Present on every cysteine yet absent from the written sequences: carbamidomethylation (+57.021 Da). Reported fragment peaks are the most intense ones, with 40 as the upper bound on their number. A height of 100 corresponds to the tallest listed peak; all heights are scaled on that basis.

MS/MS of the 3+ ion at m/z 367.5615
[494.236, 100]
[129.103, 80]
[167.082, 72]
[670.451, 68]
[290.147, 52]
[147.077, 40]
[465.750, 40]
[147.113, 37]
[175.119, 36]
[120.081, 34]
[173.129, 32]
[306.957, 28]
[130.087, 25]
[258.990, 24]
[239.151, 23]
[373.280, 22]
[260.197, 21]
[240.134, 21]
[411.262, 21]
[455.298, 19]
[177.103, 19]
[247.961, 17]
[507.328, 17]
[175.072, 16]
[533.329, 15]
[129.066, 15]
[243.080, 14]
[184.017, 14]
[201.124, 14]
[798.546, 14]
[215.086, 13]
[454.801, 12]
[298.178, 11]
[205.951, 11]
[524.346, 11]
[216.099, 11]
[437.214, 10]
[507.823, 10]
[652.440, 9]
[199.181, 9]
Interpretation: SSQKPTVLIK 99%
PTMs: none
Elemental formula: C49H89N13O15
Calculated monoisotopic mass: 1099.6601 Da
Mass error: +2.3 ppm
Intensity explained: 37%
Protein match: Cytoplasmic dynein 2 intermediate chain 2 (DYNC2I2, Q96EX3)
Neutral mass: 1099.663 Da
Residues the ladder does not order: P5-V7
Assigned peaks: 129.10: y1-H2O | 670.45: y6 | 147.08: a2 | 147.11: y1 | 130.09: y1-NH3 | 373.28: y3 | 260.20: y2 | 411.26: int(PTVL) | 175.07: b2 | 798.55: y7 | 454.80: y8-H2O^2 | 298.18: int(PTV) | 524.35: int(PTVLI) | 652.44: y6-H2O

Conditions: Sample species: Homo sapiens. Digest: trypsin. For these spectra the fragmentation method was HCD.